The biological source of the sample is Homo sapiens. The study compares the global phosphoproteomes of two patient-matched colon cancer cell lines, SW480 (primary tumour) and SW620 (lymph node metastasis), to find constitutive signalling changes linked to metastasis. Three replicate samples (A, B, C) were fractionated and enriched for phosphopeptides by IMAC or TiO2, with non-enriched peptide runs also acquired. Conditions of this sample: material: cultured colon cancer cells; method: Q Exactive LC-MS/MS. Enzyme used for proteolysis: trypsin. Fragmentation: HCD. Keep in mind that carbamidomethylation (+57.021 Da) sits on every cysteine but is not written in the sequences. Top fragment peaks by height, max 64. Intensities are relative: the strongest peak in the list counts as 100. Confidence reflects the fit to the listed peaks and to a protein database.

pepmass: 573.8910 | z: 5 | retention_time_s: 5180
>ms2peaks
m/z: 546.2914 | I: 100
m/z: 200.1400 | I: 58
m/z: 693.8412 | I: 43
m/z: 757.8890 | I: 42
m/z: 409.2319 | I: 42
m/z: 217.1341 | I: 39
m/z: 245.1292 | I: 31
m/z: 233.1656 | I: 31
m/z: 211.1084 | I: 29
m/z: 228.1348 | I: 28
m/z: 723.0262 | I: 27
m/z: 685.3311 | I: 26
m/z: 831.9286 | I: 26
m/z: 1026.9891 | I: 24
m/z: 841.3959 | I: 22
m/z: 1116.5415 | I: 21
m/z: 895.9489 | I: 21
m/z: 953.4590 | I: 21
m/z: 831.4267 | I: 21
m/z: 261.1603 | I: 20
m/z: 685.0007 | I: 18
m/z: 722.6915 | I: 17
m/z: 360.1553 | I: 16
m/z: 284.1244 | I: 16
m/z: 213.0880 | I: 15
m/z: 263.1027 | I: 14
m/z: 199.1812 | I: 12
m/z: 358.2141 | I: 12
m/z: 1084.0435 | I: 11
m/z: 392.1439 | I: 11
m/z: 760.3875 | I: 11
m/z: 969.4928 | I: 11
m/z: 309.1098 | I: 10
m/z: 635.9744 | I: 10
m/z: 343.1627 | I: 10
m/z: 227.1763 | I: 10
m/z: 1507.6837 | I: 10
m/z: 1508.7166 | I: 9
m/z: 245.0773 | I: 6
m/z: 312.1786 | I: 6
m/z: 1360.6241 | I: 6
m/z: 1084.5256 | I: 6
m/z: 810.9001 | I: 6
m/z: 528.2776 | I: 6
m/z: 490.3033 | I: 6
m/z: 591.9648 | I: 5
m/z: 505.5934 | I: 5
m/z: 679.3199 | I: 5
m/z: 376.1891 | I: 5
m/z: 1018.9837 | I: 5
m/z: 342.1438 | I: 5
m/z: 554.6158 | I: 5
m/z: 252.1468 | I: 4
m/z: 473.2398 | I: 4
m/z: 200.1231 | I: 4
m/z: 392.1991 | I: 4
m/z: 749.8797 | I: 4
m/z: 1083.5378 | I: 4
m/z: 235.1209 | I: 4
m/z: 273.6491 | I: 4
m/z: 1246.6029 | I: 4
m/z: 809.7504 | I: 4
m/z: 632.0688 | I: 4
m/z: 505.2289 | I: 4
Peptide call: NLDPFLLFDEFKGGRPGGFPDHPHR
Confidence: confident, 99%
Close rivals: n/a
Modified residues: none | Molecular formula: C133H189N37O35 | Theoretical neutral mass: 2864.4147 Da | Protein: Pirin (PIR, O00625) | Position in protein: 35-59 | Protein's organism: Homo sapiens | Residues the ladder does not order: N1-L2, P4-F5, G13-R15, P16-D21, H24-R25
Marked peaks: y2 = 312.18, y3 = 409.23, y4 = 546.29, y4++ = 273.65, y10 = 1116.54, y13++ = 693.84, y14++ = 757.89, y14+++ = 505.59, y15++ = 831.43, y15+++ = 554.62, y16++ = 895.95, y17++ = 953.46, y17+++ = 635.97, y18++ = 1026.99, y18+++ = 685.00, y19++ = 1083.54, y19+++ = 722.69, y20+++ = 760.39, b2 = 228.13, b3 = 343.16, y3-NH3 = 392.20, y4-H2O = 528.28, y13-NH3++ = 685.33, b2-NH3 = 211.11, a2 = 200.14, int LL-CO = 199.18, int DP = 213.09, int PF-CO = 217.13, int LL = 227.18, int FL-CO = 233.17, int HP = 235.12, int DE = 245.08, int PF = 245.13, int FL = 261.16, int FD = 263.10, int PFL = 358.21, int DPF = 360.16, int LFD = 376.19, int FDE = 392.14, int LDPF = 473.24, int LFDE = 505.23, y19+++ M+1 = 723.03, y15++ M+1 = 831.93